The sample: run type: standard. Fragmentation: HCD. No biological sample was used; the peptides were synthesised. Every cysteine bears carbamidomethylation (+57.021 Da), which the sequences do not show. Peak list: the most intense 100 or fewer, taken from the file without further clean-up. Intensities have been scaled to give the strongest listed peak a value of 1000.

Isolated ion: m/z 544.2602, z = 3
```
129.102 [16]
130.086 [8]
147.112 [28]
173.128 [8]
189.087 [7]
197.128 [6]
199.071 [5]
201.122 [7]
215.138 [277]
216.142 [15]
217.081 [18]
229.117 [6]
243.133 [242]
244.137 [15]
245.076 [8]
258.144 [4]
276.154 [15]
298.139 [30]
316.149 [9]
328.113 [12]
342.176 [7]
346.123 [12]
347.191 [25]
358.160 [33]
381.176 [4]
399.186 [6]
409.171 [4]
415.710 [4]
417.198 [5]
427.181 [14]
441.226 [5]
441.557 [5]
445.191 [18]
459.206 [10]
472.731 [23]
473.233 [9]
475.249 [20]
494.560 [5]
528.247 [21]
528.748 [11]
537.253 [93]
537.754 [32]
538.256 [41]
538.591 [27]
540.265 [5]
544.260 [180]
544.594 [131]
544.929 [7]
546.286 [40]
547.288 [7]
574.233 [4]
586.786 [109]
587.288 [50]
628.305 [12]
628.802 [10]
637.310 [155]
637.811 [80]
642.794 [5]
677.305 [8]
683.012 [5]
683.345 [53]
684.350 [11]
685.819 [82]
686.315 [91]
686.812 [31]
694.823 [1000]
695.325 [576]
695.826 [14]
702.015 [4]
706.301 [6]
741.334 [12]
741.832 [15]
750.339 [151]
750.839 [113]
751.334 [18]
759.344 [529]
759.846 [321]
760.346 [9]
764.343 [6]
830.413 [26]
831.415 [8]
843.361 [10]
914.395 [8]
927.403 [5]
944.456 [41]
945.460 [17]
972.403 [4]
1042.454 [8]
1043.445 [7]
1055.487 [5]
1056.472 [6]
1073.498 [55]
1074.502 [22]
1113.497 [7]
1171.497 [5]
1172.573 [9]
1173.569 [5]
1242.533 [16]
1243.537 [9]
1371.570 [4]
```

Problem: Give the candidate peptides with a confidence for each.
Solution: IEDTVENFHAQAEK
Est. probability: 0.99
Lower-ranked matches: none close

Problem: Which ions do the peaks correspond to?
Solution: {"694.823": "y12²⁺", "695.325": "y12²⁺+i", "759.344": "y13²⁺", "759.846": "y13²⁺+i", "215.138": "a2", "243.133": "b2", "544.260": "parent³⁺", "637.310": "y11²⁺", "750.339": "y13-H2O²⁺", "544.594": "parent³⁺+i", "750.839": "y13-H2O²⁺+i", "586.786": "y10²⁺", "537.253": "y9²⁺", "686.315": "y12-NH3²⁺", "685.819": "y12-H2O²⁺", "637.811": "y11²⁺+i", "1073.498": "y9", "683.345": "y6", "587.288": "y10²⁺+i", "944.456": "y8", "538.256": "y9²⁺+2i", "546.286": "y5", "358.160": "b3", "537.754": "y9²⁺+i", "686.812": "y12-NH3²⁺+i", "298.139": "int DTV-H2O", "147.112": "y1", "830.413": "y7", "347.191": "y3", "472.731": "y8²⁺", "1074.502": "y9+i", "528.247": "y9-H2O²⁺", "475.249": "y4", "217.081": "int DT", "445.191": "int EDTV", "751.334": "y13-H2O²⁺+2i", "945.460": "y8+i", "129.102": "y1-H2O", "216.142": "a2+i", "244.137": "b2+i", "276.154": "y2", "695.826": "y12²⁺+2i", "346.123": "int EDT", "328.113": "int EDT-H2O", "628.305": "y11-H2O²⁺", "684.350": "y6+i", "528.748": "y9-H2O²⁺+i", "628.802": "y11-H2O²⁺+i", "459.206": "b4", "760.346": "y13²⁺+2i", "1172.573": "y10", "316.149": "int DTV", "473.233": "y8²⁺+i", "130.086": "y1-NH3", "831.415": "y7+i", "245.076": "int ED", "173.128": "int TV-CO", "189.087": "int DT-CO", "342.176": "y6²⁺", "544.929": "parent³⁺+2i", "547.288": "y5+i", "201.122": "int TV", "1056.472": "y9-NH3", "229.117": "int VE", "642.794": "b11²⁺", "540.265": "b5-H2O", "199.071": "int DT-H2O", "1173.569": "y10+i", "1055.487": "y9-H2O", "258.144": "y2-H2O", "415.710": "y7²⁺"}

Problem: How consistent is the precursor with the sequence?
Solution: Using the theoretical m/z of 544.2618, one obtains an error of -2.9 ppm.

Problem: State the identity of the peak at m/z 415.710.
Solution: m/z 415.710 is identified as y7²⁺, representing the last 7 residues (FHAQAEK), charge 2+.

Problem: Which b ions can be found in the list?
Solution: b2, b3, b4 and b11.